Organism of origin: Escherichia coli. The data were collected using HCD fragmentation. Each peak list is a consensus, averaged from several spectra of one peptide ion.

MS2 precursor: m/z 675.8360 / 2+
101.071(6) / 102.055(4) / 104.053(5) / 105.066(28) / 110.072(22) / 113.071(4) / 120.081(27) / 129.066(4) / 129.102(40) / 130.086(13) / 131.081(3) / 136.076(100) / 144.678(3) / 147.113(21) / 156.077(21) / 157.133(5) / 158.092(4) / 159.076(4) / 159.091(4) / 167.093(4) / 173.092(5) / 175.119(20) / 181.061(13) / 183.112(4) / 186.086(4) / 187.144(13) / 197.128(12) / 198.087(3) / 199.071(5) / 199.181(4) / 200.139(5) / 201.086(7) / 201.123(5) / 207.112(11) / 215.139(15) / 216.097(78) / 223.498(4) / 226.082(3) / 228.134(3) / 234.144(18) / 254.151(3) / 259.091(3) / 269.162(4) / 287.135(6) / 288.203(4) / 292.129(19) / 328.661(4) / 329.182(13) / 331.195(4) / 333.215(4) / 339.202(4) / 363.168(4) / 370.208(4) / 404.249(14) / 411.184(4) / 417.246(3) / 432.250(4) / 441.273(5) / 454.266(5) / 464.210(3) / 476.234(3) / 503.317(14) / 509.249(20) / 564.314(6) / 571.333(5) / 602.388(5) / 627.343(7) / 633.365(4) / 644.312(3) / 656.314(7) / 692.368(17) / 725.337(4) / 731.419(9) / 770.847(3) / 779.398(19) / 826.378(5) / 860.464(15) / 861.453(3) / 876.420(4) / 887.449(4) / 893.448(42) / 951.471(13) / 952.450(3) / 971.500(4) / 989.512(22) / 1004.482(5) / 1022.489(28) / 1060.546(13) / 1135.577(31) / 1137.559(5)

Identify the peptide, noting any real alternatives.
SQLENSGAFIER
Est. probability: 99%
Lower-ranked matches: none

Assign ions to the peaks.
{"101.071": "immonium Q", "102.055": "immonium E", "120.081": "immonium F", "158.092": "y1-NH3", "175.119": "y1", "198.087": "b2-H2O", "199.071": "b2-NH3", "216.097": "b2", "287.135": "y2-NH3", "329.182": "b3", "363.168": "int. SGAF", "417.246": "y3", "564.314": "y4", "692.368": "y6", "779.398": "y7", "876.420": "y8-NH3", "893.448": "y8", "1004.482": "y9-H2O", "1022.489": "y9", "1135.577": "y10"}

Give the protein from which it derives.
Glycine dehydrogenase (decarboxylating) (gcvP, P33195), residues 6 to 17.

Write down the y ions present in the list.
y1, y3, y4, y6, y7, y8, y9 and y10.